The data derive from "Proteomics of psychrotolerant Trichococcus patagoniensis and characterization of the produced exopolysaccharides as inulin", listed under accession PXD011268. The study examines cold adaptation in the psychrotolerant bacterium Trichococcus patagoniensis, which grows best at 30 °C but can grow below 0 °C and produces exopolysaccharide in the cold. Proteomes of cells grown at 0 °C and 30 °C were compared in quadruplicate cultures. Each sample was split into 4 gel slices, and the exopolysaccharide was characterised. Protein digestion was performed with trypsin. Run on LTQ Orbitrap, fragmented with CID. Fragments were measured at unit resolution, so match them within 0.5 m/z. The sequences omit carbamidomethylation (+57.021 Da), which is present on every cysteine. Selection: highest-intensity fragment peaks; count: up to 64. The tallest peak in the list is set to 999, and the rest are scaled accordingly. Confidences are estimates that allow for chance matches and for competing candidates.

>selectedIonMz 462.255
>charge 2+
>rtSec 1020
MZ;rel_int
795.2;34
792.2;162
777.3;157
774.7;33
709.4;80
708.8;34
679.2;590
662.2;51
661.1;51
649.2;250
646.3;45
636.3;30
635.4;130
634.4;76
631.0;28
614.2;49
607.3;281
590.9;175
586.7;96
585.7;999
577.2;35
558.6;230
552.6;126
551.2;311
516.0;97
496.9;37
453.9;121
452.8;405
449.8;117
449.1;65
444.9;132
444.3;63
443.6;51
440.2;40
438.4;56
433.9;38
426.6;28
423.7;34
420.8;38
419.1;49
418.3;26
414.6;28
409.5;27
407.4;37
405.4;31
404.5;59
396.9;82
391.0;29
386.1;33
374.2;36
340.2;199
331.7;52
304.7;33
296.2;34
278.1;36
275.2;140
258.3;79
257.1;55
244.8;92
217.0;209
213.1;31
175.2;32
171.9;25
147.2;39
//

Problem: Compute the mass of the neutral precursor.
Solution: 922.495 Da, from (m/z − 1.00728) × 2.

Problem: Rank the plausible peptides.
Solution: MLKFEQK
Reliability: almost certain, 99%
Competing matches: -

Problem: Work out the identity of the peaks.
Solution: y2 (275.2); y4 (551.2); y5 (679.2); y5++ (340.2); y6 (792.2); y6++ (396.9); b2 (244.8); b5 (649.2); b6 (777.3); y3-H2O (386.1); a2 (217.0); parent-H2O++ (452.8)